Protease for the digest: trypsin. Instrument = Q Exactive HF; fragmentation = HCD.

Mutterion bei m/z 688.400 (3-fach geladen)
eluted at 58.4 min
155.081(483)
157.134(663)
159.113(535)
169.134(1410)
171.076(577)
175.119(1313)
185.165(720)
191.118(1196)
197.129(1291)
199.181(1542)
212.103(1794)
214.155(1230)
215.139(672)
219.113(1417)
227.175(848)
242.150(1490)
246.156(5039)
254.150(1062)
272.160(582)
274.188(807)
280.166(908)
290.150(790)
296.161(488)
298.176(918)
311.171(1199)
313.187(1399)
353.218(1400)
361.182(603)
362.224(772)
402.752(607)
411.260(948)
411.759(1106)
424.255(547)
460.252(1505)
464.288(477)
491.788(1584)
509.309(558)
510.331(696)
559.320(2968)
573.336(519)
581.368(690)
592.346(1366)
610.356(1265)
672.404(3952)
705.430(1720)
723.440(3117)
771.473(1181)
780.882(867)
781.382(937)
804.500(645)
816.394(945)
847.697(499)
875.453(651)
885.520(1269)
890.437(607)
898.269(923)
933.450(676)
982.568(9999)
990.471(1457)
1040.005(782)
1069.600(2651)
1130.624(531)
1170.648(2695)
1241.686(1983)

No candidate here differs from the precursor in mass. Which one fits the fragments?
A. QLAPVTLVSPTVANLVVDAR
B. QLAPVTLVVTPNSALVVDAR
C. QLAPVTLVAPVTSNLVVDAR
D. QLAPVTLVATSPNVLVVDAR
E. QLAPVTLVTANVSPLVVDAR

QLAPVTLVATSPNVLVVDAR, labeled D.

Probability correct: 99%
Annotated peaks: y9 982.57; y2 246.16; y6 672.40; b7 723.44; y5 559.32; y11 1170.65; y10 1069.60; y12 1241.69; internal PN 212.10; b7-H2O 705.43; y9 2+ 491.79; y4 460.25; b2 242.15; internal PV-CO 169.13; b3 313.19; b6-H2O 592.35; y1 175.12; internal PV 197.13; y8 885.52; b6 610.36; a2 214.16; internal PNV 311.17; y7 771.47; internal VAT-H2O 254.15; internal PVTL 411.26; internal PVT 298.18; y5 2+ 280.17; internal PVTLV 510.33; internal PVTLVA 581.37; internal TL 215.14; b8-H2O 804.50; y3 361.18; internal VAT 272.16; b5 509.31; internal PNVL 424.26; b3-NH3 296.16